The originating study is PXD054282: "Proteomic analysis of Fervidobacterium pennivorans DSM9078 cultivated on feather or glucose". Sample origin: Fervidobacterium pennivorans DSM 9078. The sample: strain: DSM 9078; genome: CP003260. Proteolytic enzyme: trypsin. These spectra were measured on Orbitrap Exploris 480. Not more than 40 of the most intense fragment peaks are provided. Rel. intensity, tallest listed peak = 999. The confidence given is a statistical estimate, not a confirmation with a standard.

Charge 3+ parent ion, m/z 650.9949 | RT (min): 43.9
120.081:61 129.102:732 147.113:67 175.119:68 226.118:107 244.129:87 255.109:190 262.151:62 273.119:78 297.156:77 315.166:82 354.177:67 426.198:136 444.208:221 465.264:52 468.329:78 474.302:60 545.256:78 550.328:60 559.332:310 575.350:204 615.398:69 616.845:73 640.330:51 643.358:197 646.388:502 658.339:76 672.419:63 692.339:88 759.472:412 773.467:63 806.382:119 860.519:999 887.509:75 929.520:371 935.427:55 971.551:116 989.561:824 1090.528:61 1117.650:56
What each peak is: 147.113 -> y1, 692.339 -> y6, 806.382 -> y7, 935.427 -> y8, 468.329 -> b4, 615.398 -> b5, 672.419 -> b6, 773.467 -> b7, 887.509 -> b8, 129.102 -> y1-H2O, 120.081 -> b2-NH3++
Suggested sequence: VRVIFGTNEENGSQC(+57.02)LK
Confidence: 90%
Mods: carbamidomethylation on C15
Theoretical neutral mass: 1949.9629 Da
Explained intensity: 21%
Protein: Dipeptidase, putative (Ferpe_1227, H9UCS2)
Organism: Fervidobacterium pennivorans
Neutral mass: 1949.963 Da